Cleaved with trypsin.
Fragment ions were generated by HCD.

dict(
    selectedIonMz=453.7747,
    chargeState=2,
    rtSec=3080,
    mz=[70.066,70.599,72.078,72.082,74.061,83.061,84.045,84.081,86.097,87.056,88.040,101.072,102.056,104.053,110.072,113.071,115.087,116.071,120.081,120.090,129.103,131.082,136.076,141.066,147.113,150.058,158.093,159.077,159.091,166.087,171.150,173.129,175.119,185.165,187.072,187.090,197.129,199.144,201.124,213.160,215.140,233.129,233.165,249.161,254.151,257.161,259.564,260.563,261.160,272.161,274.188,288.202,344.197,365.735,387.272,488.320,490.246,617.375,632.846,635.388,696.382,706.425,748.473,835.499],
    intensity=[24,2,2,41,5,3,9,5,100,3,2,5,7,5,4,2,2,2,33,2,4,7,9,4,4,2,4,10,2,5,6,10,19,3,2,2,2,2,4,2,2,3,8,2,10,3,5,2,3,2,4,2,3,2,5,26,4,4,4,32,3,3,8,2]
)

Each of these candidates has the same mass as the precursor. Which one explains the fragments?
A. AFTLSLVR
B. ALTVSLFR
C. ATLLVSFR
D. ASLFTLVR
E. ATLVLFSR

D fits best. Matched fragment ions of the b and y series: 4 for A, 2 for B, 2 for C, 9 for D and 2 for E.

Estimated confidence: 0.99
Interpreted peaks: 175.12 is y1+ | 274.19 is y2+ | 387.27 is y3+ | 488.32 is y4+ | 635.39 is y5+ | 748.47 is y6+ | 835.50 is y7+ | 159.08 is b2+ | 272.16 is b3+ | 158.09 is y1-NH3+ | 257.16 is y2-NH3+ | 617.38 is y5-H2O+ | 365.74 is y6-H2O++ | 141.07 is b2-H2O+ | 254.15 is b3-H2O+ | 131.08 is a2+ | 173.13 is internal SL-CO | 185.17 is internal LV-CO | 197.13 is internal TL-H2O | 201.12 is internal SL | 213.16 is internal LV | 215.14 is internal TL | 233.17 is internal LF-CO | 261.16 is internal LF | 72.08 is immonium V | 74.06 is immonium T | 86.10 is immonium L/I | 120.08 is immonium F